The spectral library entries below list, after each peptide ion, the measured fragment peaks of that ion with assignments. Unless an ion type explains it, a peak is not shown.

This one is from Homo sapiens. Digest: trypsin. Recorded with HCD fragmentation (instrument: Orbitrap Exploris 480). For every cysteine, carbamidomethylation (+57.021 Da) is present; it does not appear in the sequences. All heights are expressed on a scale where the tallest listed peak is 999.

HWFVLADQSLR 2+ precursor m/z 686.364
158.093;222 "y1-NH3"
159.092;244 "Imm-W"
175.119;480 "y1"
296.151;898 "a2"
324.146;999 "b2"
453.202;144 "b3-H2O"
471.215;129 "b3"
503.296;466 "y4"
618.322;234 "y5"
689.364;199 "y6"
802.446;294 "y7"
901.512;292 "y8"
1048.578;590 "y9"
Est. probability: 0.99

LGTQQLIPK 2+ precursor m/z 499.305
129.102;999 "y1-H2O"
130.086;194 "y1-NH3"
143.118;519 "a2"
147.113;518 "y1"
171.113;520 "b2"
226.155;174 "y2-H2O"
244.166;926 "y2"
254.151;202 "b3-H2O"
272.162;336 "b3"
357.254;170 "y3"
884.526;188 "y8"
Est. probability: 0.99

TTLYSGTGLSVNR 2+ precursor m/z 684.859
175.121;359 "y1"
185.092;339 "b2-H2O"
203.103;277 "b2"
298.176;558 "b3-H2O"
645.365;276 "y6"
803.439;537 "y8"
890.471;999 "y9"
1053.533;729 "y10"
1166.613;237 "y11"
Est. probability: 0.99

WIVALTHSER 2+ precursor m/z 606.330
159.092;168 "Imm-W"
175.119;178 "y1"
272.176;925 "a2"
300.171;350 "b2"
399.238;72 "b3"
456.752;133 "y8++"
528.253;89 "y4"
597.816;150 "p-NH3++"
629.303;241 "y5"
742.388;241 "y6"
813.425;559 "y7"
895.459;56 "y8-NH3"
912.491;999 "y8"
1025.577;108 "y9"
Est. probability: 0.99

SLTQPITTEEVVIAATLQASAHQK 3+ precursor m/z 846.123
201.124;531 "b2"
212.104;116 "ASA-H2O internal"
230.115;435 "ASA internal"
284.162;218 "b3-H2O"
302.173;154 "b3"
570.301;101 "y5"
641.338;151 "y6"
671.328;177 "PITTEE internal"
769.400;134 "y7"
882.480;139 "y8"
949.007;114 "y18++"
983.532;299 "y9"
1045.574;133 "y20-NH3++"
1054.087;515 "y20++"
1054.572;999 "y10"
1125.604;541 "y11"
1238.688;400 "y12"
1337.759;310 "y13"
1436.823;105 "y14"
Est. probability: 0.99